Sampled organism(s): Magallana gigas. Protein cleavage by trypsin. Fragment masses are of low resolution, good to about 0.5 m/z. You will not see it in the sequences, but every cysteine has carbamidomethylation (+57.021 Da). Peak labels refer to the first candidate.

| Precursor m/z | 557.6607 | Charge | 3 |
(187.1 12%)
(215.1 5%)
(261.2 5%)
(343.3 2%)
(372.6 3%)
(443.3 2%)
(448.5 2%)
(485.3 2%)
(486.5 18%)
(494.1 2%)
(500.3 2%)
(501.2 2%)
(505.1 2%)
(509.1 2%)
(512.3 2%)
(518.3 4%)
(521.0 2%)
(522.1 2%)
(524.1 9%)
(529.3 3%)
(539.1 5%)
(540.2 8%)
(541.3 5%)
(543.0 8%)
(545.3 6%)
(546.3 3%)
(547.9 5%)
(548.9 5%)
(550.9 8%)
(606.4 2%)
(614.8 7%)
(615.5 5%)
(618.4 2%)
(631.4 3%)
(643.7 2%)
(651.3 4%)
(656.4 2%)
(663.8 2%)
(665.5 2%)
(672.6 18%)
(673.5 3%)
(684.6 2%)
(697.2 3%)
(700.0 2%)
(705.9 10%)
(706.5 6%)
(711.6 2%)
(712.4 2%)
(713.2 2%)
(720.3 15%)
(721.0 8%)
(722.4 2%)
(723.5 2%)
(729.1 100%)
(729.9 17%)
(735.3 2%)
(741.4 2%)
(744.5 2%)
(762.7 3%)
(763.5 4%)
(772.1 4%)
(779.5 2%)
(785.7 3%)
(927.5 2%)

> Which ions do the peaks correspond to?
a_2 (187.1), b_2 (215.1), y_2 (261.2), y_12+++ (486.5), y_4-H2O (500.3), y_4 (518.3), y_13+++ (524.1), y_9++ (550.9), y_5 (631.4), y_11++ (672.6), b_12++ (705.9), y_12-H2O++ or y_12-NH3++ (720.3), y_12++ (729.1), y_13++ (785.7), b_8 (927.5)

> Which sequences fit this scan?
TLLDKLNELLKENK
Certainty: 99%
Alternative assignments: nothing close

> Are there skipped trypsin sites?
2 (after K5 and K11).

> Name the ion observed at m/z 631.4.
m/z 631.4: y_5, the last 5 residues (LKENK), charge 1+.

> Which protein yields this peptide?
UspA domain-containing protein (A0A8W8M2T9), residues 75 to 88 (other genes whose proteins hold it: 2).